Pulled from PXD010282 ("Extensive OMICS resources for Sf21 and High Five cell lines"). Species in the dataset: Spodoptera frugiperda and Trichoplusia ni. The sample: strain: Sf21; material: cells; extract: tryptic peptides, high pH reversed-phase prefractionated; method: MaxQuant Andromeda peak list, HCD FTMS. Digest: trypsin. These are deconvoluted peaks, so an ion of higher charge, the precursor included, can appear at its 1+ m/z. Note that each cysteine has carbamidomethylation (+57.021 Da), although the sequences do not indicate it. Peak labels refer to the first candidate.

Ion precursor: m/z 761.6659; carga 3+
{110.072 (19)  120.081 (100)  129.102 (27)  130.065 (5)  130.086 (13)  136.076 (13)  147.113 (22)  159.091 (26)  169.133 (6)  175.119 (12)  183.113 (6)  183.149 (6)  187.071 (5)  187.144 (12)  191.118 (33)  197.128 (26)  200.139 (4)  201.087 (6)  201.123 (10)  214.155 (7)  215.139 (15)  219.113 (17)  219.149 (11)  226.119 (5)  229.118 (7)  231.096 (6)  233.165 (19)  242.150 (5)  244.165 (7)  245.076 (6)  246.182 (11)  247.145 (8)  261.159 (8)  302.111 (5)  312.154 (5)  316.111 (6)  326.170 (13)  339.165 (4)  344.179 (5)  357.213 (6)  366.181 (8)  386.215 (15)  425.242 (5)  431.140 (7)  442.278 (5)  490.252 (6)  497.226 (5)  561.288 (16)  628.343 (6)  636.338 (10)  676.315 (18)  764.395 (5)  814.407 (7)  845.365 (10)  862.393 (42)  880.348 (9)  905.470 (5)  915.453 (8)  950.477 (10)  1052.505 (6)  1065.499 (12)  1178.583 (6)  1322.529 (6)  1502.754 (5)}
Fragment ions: y(1)+ +K = 147.113; y(2)+ +V = 246.182; y(4)+ +DE = 490.252; y(5)+ +A = 561.288; y(6)+ +D = 676.315; y(7)+ +W = 862.393; b(2)+ +AF = 219.113; b(3)+ +F = 366.181; b(4)+ +M = 497.226; b(7)+ +MHD = 880.348; b(12)+ = 1322.529; y(1)-H2O+ = 129.102; y(1)-NH3+ = 130.086; y(3)-H2O+ = 357.213; y(7)-NH3+ = 845.365; a(2)+ = 191.118; DA internal = 187.071; EV-CO internal = 201.123; EV internal = 229.118; DE internal = 245.076; WD internal = 302.111; ADE internal = 316.111; DADE internal = 431.140; imm H = 110.072; imm F = 120.081; imm W = 159.091
Peptide call: AFFMMHDVDGNGVWDADEVK [near certain]
Monoisotopic mass: 2281.9772 Da
Mass error: -0.6 ppm
Bonds covered: 11 of 19
Measured neutral mass: 2281.976 Da
Stretches of unproven order: A1-F2, M5-D7, V8-G12, D17-E18